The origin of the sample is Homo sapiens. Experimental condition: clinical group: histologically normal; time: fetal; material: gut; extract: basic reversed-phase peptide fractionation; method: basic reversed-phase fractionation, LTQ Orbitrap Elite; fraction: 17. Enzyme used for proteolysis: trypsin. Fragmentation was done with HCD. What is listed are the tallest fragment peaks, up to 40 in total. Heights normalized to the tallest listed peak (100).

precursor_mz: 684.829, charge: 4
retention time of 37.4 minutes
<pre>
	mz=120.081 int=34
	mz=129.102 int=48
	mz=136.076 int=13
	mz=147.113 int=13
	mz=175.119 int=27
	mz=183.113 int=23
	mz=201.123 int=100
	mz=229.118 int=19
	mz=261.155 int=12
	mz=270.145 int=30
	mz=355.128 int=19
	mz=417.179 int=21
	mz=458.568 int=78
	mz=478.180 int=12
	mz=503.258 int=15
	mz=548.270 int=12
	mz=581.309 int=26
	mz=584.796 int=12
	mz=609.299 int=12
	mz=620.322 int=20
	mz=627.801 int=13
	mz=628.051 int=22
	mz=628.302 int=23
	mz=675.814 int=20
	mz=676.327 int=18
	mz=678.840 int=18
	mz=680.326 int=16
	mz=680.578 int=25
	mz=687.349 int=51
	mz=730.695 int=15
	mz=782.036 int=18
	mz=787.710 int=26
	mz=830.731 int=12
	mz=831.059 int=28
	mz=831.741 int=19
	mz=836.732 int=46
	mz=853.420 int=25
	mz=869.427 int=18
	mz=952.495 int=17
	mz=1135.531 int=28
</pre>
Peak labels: 201.123 a2 | 458.568 y11+++ | 687.349 y11++ | 836.732 y21+++ | 120.081 imm F | 175.119 y1 | 581.309 y9++ | 787.710 y20+++ | 680.578 precursor-NH3++++ | 628.302 y21++++ 2nd isotope | 628.051 y21++++ isotope | 229.118 b2 | 678.840 y11-NH3++ | 680.326 precursor-H2O++++ | 503.258 y8++ | 136.076 imm Y | 627.801 y21++++
Assignment: EVFGDTLNESRDPDRPPERYTSR [good, 90%]
Theoretical neutral mass: 2735.2899 Da
Backbone bonds with an ion: 6 of 22
Protein: BTB/POZ domain-containing protein KCTD12 (KCTD12, Q96CX2)
Protein positions: 247-269
Species: Homo sapiens
Neutral mass: 2735.287 Da